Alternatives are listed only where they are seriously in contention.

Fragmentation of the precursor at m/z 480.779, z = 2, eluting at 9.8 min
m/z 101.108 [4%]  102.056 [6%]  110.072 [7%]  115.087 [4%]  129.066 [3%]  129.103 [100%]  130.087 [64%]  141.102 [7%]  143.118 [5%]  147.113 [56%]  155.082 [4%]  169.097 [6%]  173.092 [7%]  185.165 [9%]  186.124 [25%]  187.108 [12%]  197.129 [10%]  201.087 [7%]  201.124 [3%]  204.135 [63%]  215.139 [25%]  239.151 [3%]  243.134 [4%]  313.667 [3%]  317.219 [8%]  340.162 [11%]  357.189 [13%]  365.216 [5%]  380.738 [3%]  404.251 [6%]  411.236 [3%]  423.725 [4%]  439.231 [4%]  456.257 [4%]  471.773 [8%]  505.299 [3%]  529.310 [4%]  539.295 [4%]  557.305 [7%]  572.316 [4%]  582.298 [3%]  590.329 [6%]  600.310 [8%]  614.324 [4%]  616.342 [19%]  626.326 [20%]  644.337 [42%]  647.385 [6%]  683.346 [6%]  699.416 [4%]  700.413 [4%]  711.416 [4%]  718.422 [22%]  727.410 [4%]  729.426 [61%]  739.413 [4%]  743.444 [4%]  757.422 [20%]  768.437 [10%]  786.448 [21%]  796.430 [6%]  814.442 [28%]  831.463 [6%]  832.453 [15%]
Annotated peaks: 147.113 y1+, 204.135 y2+, 317.219 y3+, 404.251 y4+, 647.385 y6+, 718.422 y7+, 243.134 b2+, 557.305 b5+, 644.337 b6+, 757.422 b7+, 814.442 b8+, 129.103 y1-H2O+, 130.087 y1-NH3+, 186.124 y2-H2O+, 187.108 y2-NH3+, 700.413 y7-H2O+, 539.295 b5-H2O+, 626.326 b6-H2O+, 313.667 b6-H2O++, 739.413 b7-H2O+, 796.430 b8-H2O+, 102.056 a1+, 215.139 a2+, 529.310 a5+, 616.342 a6+, 729.426 a7+, 786.448 a8+, 471.773 precursor-H2O++, 201.124 int(SL), 101.108 immonium K
Top candidate: ELASRSLGK - 0.70; alternatively ELASRSGLK - 0.05

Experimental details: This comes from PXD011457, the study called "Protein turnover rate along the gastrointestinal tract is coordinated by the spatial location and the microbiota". In terms of species, the sample is from Mus musculus. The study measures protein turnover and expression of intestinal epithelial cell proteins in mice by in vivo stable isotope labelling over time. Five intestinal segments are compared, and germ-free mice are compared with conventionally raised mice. Experimental condition: fraction: SAX fraction pH 11. The protein sample was treated with trypsin for digestion. Which fragmentation method? HCD.